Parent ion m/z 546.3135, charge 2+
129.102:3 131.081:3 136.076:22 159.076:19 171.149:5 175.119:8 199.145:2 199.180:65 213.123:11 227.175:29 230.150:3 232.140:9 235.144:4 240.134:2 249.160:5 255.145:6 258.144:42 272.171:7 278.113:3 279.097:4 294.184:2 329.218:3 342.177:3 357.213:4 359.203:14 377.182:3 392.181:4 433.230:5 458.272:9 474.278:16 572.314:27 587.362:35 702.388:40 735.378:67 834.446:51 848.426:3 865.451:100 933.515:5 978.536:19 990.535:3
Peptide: ILYDIK[+114.0429]GR, probability 0.99
Mods: a diglycine remnant of ubiquitin on K6
Chemical formula: C49H82N14O14
Monoisotopic mass: 1090.6135 Da
Intensity explained: 54%
Cleavages seen: 7 of 7
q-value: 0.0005
Protein: 40S ribosomal protein S4 (A0A0F7SUM4)
Protein positions: 101-108
Species: Phaffia rhodozyma
Residues whose order the peaks leave open: none
Peak identities:
* 175.119 = y1
* 232.140 = y2
* 474.278 = y3
* 587.362 = y4
* 294.184 = y4++
* 702.388 = y5
* 865.451 = y6
* 433.230 = y6++
* 978.536 = y7
* 227.175 = b2
* 848.426 = y6-NH3
* 199.180 = a2
* 279.097 = int. YD
* 392.181 = int. LYD
* 136.076 = imm Y
Likely co-fragmented peptide: TGVVYNVSPR [z=2] - b2 159.076, b3 258.144, y2 272.171, b4 357.213, y3 359.203, y4 458.272, y5 572.314, y6 735.378, y7 834.446, y8 933.515, y9 990.535

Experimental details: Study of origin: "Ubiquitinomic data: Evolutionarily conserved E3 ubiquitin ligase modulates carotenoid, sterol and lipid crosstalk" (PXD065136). Sample origin: Phaffia rhodozyma. Protease used: trypsin. The spectra come from Q Exactive HF-X, and fragmentation was by HCD.